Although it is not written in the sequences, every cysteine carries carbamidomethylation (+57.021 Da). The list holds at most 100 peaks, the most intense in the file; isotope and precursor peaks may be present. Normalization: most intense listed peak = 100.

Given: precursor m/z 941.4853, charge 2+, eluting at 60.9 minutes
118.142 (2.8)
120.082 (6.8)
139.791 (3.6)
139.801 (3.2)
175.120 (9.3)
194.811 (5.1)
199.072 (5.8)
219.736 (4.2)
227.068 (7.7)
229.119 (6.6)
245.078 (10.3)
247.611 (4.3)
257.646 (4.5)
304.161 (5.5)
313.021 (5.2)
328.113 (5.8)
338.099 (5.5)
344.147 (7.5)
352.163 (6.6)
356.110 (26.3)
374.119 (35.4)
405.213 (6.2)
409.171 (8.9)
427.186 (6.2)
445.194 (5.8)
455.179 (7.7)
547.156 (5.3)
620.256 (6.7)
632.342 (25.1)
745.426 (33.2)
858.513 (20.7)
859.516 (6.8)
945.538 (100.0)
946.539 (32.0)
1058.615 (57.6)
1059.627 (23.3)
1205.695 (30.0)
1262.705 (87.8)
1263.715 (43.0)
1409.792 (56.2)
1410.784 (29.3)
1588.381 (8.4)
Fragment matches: 120.082: Imm-F; 175.120: y1; 227.068: b2-H2O; 229.119: int. EV; 245.078: b2; 304.161: y2; 344.147: int. DEV; 356.110: b3-H2O; 374.119: b3; 405.213: y3; 455.179: b4-H2O; 620.256: b5; 632.342: y5; 745.426: y6; 858.513: y7; 859.516: y7 iso1; 945.538: y8; 946.539: y8 iso1; 1058.615: y9; 1059.627: y9 iso1; 1205.695: y10; 1262.705: y11; 1263.715: y11 iso1; 1409.792: y12; 1410.784: y12 iso1
Suggested sequence: EDEVFGFISLLNLTER
Match probability: 99%
Calculated mass: 1880.9520 Da
Intensity explained: 88%
Species: Homo sapiens
Residues whose order the peaks leave open: E1-D2, N12-L13

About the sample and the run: The sample was obtained from Homo sapiens. Fragmented by HCD.